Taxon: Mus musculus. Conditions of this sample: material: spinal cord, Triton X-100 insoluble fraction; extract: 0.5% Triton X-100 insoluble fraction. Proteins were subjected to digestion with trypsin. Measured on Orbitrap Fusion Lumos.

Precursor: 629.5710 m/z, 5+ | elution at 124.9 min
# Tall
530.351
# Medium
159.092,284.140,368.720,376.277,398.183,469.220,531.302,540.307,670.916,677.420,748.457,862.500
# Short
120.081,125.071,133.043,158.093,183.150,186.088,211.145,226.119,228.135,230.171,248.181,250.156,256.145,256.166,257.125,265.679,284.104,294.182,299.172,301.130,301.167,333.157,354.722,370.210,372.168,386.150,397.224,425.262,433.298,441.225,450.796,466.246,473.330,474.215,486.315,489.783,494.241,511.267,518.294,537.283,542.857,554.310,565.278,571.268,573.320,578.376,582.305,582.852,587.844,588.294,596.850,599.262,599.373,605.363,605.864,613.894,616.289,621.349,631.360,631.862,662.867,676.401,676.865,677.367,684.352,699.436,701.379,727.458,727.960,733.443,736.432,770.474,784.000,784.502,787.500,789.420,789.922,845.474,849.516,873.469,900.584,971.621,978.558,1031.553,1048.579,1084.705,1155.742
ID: (+229.16)-IAANHLETLC(+57.02)PQIINAALALASRPK(+229.16) (confidence 0.99)
Modifications: a TMT 6/10/11-plex tag on the N-terminus, carbamidomethylation on C10 and a TMT 6/10/11-plex tag on K25 | Theoretical neutral mass: 3142.8055 Da | Error: +4.2 ppm | Backbone bonds with an ion: 18 of 24 | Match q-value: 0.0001 | Species: Mus musculus | Order taken from the database: I1-N4, P11-Q12, A21-R23
Fragment matches: 133.043 -> C(cam) immonium, 230.171 -> tag ion, 256.166 -> AAL internal, 257.125 -> AAN internal, 299.172 -> INA internal, 368.720 -> b5^2, 370.210 -> INAA internal, 376.277 -> y1, 386.150 -> C(+57.02)PQ internal, 425.262 -> b6^2, 450.796 -> y6^2, 473.330 -> y2, 486.315 -> y7^2, 489.783 -> b7^2, 531.302 -> b8-18^2, 540.307 -> b8^2, 542.857 -> y8^2, 578.376 -> y9^2, 587.844 -> b9-18^2, 596.850 -> b9^2, 599.373 -> b4, 613.894 -> y10^2, 670.916 -> y11^2, 676.865 -> b10^2, 677.367 -> b10^2+i, 699.436 -> y4-17, 727.458 -> y12^2, 727.960 -> y12^2+i, 736.432 -> b5, 770.474 -> y5-17, 784.000 -> y13^2, 784.502 -> y13^2+i, 787.500 -> y5, 789.420 -> b12^2, 789.922 -> b12^2+i, 849.516 -> b6, 900.584 -> y6, 971.621 -> y7, 978.558 -> b7, 1084.705 -> y8, 1155.742 -> y9